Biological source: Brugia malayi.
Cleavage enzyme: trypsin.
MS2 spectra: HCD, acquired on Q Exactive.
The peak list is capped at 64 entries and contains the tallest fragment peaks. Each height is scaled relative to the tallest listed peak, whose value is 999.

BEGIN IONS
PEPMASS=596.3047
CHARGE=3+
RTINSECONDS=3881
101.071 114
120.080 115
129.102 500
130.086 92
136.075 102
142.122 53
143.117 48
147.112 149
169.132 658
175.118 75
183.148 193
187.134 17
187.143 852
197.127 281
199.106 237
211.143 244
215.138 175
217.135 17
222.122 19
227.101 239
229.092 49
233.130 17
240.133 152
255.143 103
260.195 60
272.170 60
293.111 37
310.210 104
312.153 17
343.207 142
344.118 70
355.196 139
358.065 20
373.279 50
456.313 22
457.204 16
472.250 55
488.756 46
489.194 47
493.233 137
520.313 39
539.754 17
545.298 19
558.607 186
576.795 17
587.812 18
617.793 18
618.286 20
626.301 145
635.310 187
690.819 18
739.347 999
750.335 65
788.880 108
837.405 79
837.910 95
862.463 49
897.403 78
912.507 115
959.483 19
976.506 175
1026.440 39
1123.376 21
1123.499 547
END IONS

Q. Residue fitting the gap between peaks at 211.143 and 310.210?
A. The spacing of 99.067 matches valine (V), whose residue mass is 99.068.

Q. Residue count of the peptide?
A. Number of residues: 15.

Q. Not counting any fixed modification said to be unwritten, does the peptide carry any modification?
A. The answer is no.

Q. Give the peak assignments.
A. 120.080 is immonium F, 136.075 is immonium Y, 169.132 is internal PV-CO, 175.118 is y(1), 183.148 is a(2), 197.127 is internal PV, 199.106 is internal PE-CO, 211.143 is b(2), 227.101 is internal PE, 255.143 is y(2)-NH3, 272.170 is y(2), 293.111 is internal YE, 310.210 is b(3), 343.207 is y(3), 355.196 is internal PEK, 472.250 is y(4), 489.194 is internal PEFD, 493.233 is y(12)³⁺, 558.607 is y(14)³⁺, 576.795 is b(10)²⁺, 618.286 is y(5)-NH3, 626.301 is y(10)²⁺, 635.310 is y(5), 690.819 is y(11)²⁺, 739.347 is y(12)²⁺, 750.335 is y(6), 788.880 is y(13)²⁺, 837.405 is y(14)²⁺, 837.910 is y(14)²⁺ M+1, 897.403 is y(7), 1026.440 is y(8), 1123.499 is y(9)

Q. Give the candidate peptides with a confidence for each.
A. IPVPEKPEFDYEAPR (confidence 0.99)
Probably mixed in: TLNNDIM[Oxidation]LIK, charge 2, m/z 595.83; its peaks: 147.112 is y(1), 215.138 is b(2), 260.195 is y(2), 373.279 is y(3), 520.313 is y(4), 862.463 is y(7), 976.506 is y(8)